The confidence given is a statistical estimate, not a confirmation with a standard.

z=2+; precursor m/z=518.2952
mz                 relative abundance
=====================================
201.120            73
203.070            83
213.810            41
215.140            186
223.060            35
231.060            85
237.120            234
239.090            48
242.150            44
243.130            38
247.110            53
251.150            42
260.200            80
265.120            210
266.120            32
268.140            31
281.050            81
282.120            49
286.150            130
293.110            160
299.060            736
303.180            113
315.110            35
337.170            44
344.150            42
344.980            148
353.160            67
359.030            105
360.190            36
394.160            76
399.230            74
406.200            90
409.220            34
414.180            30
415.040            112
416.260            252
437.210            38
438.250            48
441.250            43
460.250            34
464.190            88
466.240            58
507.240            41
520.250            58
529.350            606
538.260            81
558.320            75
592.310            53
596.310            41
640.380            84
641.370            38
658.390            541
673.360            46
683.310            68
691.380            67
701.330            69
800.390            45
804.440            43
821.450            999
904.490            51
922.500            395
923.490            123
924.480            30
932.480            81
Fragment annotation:
y2 +QR	303.180
y3 +L	416.260
y4 +L	529.350
y5 +E	658.390
y6 +Y	821.450
y7 +T	922.500
b2 +LT	215.140
b4 +YE	507.240
y2-NH3	286.150
y3-NH3	399.230
y5-H2O	640.380
y5-NH3	641.370
y6-NH3	804.440
y7-H2O	904.490
b3-H2O	360.190
int LQ	242.150
int TY-H2O	247.110
int TY	265.120
int TYE	394.160
int YEL	406.200
Peptide: LTYELLQR
Reliability: 0.99
Modified residues: none; Elemental formula: C47H78N12O14; Cleavages seen: 6 of 7; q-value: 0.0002; From protein: Electrogenic aspartate/glutamate antiporter SLC25A13, mitochondrial (Slc25a13, F1LZW6); Protein's organism: Rattus norvegicus; Cleavage: one end was not made by the enzyme; Residues the ladder does not order: Q7-R8

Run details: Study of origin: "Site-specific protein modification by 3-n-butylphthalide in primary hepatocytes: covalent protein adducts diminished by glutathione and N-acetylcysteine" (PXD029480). Sample organism: Rattus norvegicus. Proteins were subjected to digestion with trypsin. Data were collected on Q Exactive HF-X.